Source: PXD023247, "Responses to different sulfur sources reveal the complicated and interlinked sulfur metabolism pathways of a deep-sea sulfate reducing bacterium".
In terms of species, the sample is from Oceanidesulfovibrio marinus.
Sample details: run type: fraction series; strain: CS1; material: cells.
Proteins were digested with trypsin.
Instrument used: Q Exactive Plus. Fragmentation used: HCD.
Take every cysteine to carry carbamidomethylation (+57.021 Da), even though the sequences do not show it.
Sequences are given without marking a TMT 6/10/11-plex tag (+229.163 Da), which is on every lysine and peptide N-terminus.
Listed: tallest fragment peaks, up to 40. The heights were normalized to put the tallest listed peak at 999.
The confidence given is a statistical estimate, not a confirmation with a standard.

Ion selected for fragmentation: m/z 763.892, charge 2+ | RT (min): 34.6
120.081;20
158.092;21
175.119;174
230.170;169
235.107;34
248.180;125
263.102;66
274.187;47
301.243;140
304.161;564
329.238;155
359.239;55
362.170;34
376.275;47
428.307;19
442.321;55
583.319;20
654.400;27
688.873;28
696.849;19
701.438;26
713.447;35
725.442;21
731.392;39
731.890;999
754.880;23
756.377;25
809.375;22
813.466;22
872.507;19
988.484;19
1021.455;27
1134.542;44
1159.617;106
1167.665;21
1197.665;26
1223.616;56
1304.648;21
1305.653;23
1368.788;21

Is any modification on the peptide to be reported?
Yes. On the peptide: oxidation on M3.

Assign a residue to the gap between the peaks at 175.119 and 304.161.
A residue mass of 129.043, that of glutamate (E), matches the observed gap of 129.042.

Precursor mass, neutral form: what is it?
The neutral mass is 1525.769 Da, from (m/z − 1.00728) × 2.

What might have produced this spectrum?
VLM(ox)EAFTADER, very high, 98%

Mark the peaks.
- 120.081: Imm-F
- 158.092: y1-NH3
- 175.119: y1
- 230.170: intact tag
- 301.243: a1
- 304.161: y2
- 329.238: b1
- 442.321: b2
- 654.400: b4-CH4SO
- 725.442: b5-CH4SO
- 731.890: prec-CH4SO^2+
- 754.880: prec-H2O^2+
- 809.375: y7
- 872.507: b6-CH4SO
- 1021.455: y9-CH4SO
- 1134.542: y10-CH4SO
- 1159.617: b9-CH4SO
- 1223.616: b9